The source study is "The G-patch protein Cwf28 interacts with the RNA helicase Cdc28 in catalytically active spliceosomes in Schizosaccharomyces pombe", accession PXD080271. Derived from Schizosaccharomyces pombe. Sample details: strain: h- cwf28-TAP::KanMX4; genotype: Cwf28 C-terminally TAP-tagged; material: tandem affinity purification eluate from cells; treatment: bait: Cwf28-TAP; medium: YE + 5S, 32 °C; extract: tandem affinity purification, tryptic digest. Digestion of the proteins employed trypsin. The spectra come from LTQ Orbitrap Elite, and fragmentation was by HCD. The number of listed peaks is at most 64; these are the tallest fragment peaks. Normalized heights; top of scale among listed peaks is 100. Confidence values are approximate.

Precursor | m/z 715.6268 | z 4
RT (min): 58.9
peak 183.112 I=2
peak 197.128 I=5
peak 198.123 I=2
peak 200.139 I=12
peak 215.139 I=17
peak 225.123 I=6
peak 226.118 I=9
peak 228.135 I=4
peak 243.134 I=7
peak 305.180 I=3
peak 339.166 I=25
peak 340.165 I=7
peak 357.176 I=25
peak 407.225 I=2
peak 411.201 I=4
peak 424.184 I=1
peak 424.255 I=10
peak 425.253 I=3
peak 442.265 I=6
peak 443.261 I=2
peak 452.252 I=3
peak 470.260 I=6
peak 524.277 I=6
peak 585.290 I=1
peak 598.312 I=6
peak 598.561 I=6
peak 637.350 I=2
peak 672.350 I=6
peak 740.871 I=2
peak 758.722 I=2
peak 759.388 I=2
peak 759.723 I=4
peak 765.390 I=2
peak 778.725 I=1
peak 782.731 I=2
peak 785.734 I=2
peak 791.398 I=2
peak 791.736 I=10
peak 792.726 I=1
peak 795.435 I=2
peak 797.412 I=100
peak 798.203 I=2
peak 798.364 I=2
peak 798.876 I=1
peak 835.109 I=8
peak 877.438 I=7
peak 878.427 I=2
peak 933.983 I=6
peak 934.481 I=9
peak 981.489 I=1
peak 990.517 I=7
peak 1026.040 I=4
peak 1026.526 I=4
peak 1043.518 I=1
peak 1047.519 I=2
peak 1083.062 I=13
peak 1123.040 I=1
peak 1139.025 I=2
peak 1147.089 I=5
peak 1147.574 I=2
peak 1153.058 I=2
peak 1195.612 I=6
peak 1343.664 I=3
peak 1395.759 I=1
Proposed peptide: EINIPQNALISWHPEHANTLYITGK (99%)
PTMs: none | Monoisotopic mass: 2858.4715 Da | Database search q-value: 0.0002 | Observed mass: 2858.478 Da | Order not fixed by the main ion series: E1-I2, S11-W12, P14-I22, T23-K25
What each peak is: 198.123 [internal PQ-CO] | 200.139 [internal IN-CO] | 215.139 [a2] | 225.123 [b2-H2O] | 226.118 [internal PQ] | 228.135 [internal IN] | 243.134 [b2] | 305.180 [y3] | 339.166 [b3-H2O] | 357.176 [b3] | 411.201 [internal PQNA] | 442.265 [a4] | 452.252 [b4-H2O] | 470.260 [b4] | 585.290 [y15+++] | 672.350 [y12++] | 740.871 [y13++] | 791.398 [b7-H2O] | 797.412 [y21+++] | 835.109 [y22+++] | 877.438 [y15++] | 933.983 [y16++] | 934.481 [y16++ 13C] | 990.517 [y17++] | 1026.040 [y18++] | 1083.062 [y19++] | 1147.089 [y20++] | 1195.612 [y21++]